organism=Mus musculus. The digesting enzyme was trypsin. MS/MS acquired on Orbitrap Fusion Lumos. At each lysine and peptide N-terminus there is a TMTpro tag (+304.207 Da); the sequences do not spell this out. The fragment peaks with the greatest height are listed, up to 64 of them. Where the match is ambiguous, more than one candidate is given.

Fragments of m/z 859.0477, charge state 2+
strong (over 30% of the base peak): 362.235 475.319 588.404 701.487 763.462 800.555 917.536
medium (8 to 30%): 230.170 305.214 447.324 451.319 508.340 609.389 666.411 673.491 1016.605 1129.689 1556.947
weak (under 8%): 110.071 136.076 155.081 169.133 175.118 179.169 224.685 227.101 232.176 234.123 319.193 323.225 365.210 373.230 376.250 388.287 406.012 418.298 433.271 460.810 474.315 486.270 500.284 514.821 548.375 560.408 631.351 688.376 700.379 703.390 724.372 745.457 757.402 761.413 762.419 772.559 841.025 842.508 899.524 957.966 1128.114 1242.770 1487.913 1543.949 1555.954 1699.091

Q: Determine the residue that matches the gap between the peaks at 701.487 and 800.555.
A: That is a gap of 99.068, so it matches valine (V) (residue mass 99.068).

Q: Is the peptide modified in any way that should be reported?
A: No modification to report.

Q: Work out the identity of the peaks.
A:
internal GP: 155.081
cleaved tag: 305.214
b1: 362.235
a2: 447.324
y1: 451.319
b2: 475.319
y2: 508.340
a3: 560.408
b3: 588.404
y3: 609.389
y4: 666.411
a4: 673.491
b4: 701.487
y5-H2O: 745.457
y5: 763.462
a5: 772.559
b5: 800.555
y6-H2O: 842.508
y7-H2O: 899.524
y7: 917.536
y8: 1016.605
y9: 1129.689
y10: 1242.770

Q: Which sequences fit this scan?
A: GILLVGPPGTGK, 99%

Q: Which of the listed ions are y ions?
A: y1, y2, y3, y4, y5, y7, y8, y9 and y10.

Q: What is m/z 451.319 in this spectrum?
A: m/z: 451.319 | Ion: y1 | Description: the last residue (K), charge 1+

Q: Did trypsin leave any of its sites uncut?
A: No.